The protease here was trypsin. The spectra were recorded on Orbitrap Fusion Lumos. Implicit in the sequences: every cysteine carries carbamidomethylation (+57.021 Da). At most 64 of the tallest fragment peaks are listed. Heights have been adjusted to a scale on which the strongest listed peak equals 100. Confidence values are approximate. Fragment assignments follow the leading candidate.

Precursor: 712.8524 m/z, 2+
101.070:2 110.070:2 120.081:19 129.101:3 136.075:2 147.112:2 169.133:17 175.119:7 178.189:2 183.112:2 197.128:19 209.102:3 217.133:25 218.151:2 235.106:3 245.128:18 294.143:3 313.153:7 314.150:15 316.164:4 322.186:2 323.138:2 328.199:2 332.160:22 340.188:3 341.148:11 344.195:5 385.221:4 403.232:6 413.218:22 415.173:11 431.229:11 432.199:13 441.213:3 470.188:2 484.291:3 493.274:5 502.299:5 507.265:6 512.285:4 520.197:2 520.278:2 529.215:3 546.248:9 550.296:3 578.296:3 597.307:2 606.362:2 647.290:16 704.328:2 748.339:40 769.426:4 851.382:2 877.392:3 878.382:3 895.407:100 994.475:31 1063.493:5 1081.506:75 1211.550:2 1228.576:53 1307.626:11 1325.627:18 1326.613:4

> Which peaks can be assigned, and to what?
175.119 (y1 +R); 432.199 (y3 +PC); 546.248 (y4 +N); 647.290 (y5 +T); 748.339 (y6 +T); 895.407 (y7 +F); 994.475 (y8 +V); 1081.506 (y9 +S); 1228.576 (y10 +F); 1325.627 (y11 +P); 197.128 (b2 +VP); 344.195 (b3 +F); 431.229 (b4 +S); 415.173 (y3-NH3); 529.215 (y4-NH3); 877.392 (y7-H2O); 878.382 (y7-NH3); 1063.493 (y9-H2O); 1211.550 (y10-NH3); 1307.626 (y11-H2O); 413.218 (b4-H2O); 512.285 (b5-H2O); 169.133 (a2); 403.232 (a4); 217.133 (internal PF-CO); 235.106 (internal FS); 245.128 (internal PF); 314.150 (internal PFS-H2O); 332.160 (internal PFS); 578.296 (internal PFSVF); 120.081 (imm. F)

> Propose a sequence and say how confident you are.
VPFSVFTTNPCR 99%

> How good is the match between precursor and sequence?
That is an error of -1.1 ppm, since the calculated m/z is 712.8532.

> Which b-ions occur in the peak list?
b2, b3 and b4.

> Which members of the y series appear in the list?
y1, y3, y4, y5, y6, y7, y8, y9, y10 and y11.